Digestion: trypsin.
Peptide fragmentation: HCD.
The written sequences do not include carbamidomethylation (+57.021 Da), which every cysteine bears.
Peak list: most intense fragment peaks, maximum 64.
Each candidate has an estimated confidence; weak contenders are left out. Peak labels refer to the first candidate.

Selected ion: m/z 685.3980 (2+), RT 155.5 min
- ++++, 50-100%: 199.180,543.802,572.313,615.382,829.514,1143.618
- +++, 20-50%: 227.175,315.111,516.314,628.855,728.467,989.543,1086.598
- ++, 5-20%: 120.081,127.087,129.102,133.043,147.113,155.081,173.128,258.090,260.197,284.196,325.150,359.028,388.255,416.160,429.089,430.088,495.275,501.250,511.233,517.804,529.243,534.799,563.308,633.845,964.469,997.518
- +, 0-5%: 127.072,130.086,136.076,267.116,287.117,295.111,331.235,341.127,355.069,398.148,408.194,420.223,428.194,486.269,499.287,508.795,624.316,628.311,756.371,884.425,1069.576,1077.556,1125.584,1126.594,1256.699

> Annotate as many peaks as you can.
{"internal-GP-CO": 127.09, "y1-H2O": 129.10, "y1-NH3": 130.09, "immonium C(cam)": 133.04, "y1": 147.11, "internal-GP": 155.08, "a2": 199.18, "b2": 227.18, "internal-PC": 258.09, "y2": 260.20, "b3": 284.20, "internal-GPC": 315.11, "y3": 331.24, "y4": 388.26, "internal-GPCT": 416.16, "internal-LGPC": 428.19, "y9-H2O++": 486.27, "y9++": 495.28, "y5-NH3": 499.29, "y5": 516.31, "y10-H2O++": 534.80, "y10++": 543.80, "y11-H2O++": 563.31, "y11++": 572.31, "y6": 615.38, "b6-H2O": 624.32, "y12++": 628.86, "y7": 728.47, "y8": 829.51, "y9": 989.54, "y10-NH3": 1069.58, "y10": 1086.60, "y11-NH3": 1126.59, "y11": 1143.62, "y12": 1256.70}

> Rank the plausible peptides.
1. ILGPCTIVQGALK - 99%

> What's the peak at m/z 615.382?
m/z 615.382 is y6: the last 6 residues (VQGALK), charge 1+.

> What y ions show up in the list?
y1, y2, y3, y4, y5, y6, y7, y8, y9, y10, y11 and y12.